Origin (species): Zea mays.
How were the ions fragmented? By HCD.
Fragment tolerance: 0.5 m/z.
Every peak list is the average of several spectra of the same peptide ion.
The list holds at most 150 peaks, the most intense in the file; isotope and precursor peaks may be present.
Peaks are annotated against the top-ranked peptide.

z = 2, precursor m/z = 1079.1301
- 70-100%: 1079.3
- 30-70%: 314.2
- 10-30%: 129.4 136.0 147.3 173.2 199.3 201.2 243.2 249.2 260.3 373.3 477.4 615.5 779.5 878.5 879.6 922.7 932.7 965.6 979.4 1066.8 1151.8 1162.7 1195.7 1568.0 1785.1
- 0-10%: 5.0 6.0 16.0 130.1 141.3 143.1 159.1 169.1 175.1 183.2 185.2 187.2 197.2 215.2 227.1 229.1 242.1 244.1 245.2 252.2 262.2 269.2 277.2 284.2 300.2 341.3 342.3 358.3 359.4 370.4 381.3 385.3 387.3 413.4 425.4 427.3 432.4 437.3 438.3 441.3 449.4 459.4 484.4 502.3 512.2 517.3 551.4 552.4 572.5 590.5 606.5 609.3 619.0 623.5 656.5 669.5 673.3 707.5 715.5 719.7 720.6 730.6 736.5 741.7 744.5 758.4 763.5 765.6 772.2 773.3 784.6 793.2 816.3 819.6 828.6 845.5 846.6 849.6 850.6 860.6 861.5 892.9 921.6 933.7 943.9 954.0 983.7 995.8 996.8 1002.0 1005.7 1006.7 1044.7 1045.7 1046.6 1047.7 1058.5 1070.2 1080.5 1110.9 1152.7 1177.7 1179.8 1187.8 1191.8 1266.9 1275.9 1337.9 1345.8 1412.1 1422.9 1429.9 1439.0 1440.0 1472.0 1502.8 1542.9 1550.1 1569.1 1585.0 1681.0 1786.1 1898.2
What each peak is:
m/z 147.3: y1 +K
m/z 260.3: y2 +I
m/z 373.3: y3 +I
m/z 502.3: y4 +E
m/z 615.5: y5 +L
m/z 995.8: y9
m/z 1151.8: y10 +R
m/z 1266.9: y11 +D
m/z 1337.9: y12 +A
m/z 669.5: y12++
m/z 1439.0: y13 +T
m/z 1568.0: y14 +E
m/z 784.6: y14++
m/z 1681.0: y15 +I
m/z 922.7: y16++ +Y
m/z 979.4: y17++ +L
m/z 201.2: b2 +SI
m/z 314.2: b3 +L
m/z 477.4: b4 +Y
m/z 590.5: b5 +I
m/z 1162.7: b10
m/z 1429.9: b13 +PGL
m/z 1542.9: b14 +L
m/z 1785.1: b16 +LE
m/z 1898.2: b17 +I
m/z 484.4: y4-H2O
m/z 183.2: b2-H2O
m/z 459.4: b4-H2O
m/z 572.5: b5-H2O
m/z 173.2: a2
m/z 449.4: a4
m/z 1070.2: precursor-H2O++
m/z 136.0: imm. Y
m/z 1152.7: y10 13C
m/z 1440.0: y13 13C
m/z 1569.1: y14 13C
m/z 1786.1: b16 13C
Best candidate: SILYIETADRPGLLLEIIK - high
Formula: C100H169N23O29; Monoisotopic mass: 2156.2457 Da; Backbone bonds with an ion: 15 of 18